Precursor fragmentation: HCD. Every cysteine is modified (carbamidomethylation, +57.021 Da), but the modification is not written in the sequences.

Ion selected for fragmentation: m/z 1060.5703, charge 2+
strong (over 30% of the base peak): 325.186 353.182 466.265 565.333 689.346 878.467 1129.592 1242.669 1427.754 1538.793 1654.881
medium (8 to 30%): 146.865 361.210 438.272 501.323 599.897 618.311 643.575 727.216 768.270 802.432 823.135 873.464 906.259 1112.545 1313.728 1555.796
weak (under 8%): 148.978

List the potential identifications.
[Gln->pyro-Glu]-QAGLLVQNAIQQAIAEQVDK
Match confidence: 0.99
Competing matches: n/a

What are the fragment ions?
466.27 [b5], 353.18 [b4], 689.35 [y6], 878.47 [b9], 565.33 [b6], 325.19 [a4], 1427.75 [y13], 1129.59 [y10], 1242.67 [y11], 1538.79 [y14-NH3], 1654.88 [y15], 1555.80 [y14], 873.46 [y8], 802.43 [y7], 1313.73 [y12], 361.21 [y3], 1112.55 [y10-NH3], 438.27 [a5], 618.31 [y5]

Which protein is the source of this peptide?
PALM2-AKAP2 fusion protein (PALM2AKAP2, Q9Y2D5), residues 800 to 819.

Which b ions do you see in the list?
b4, b5, b6 and b9.

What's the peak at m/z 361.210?
The ion observed at m/z 361.210 is y3. It represents the last 3 residues (VDK), charge 1+.

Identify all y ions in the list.
y3, y5, y6, y7, y8, y10, y11, y12, y13, y14 and y15.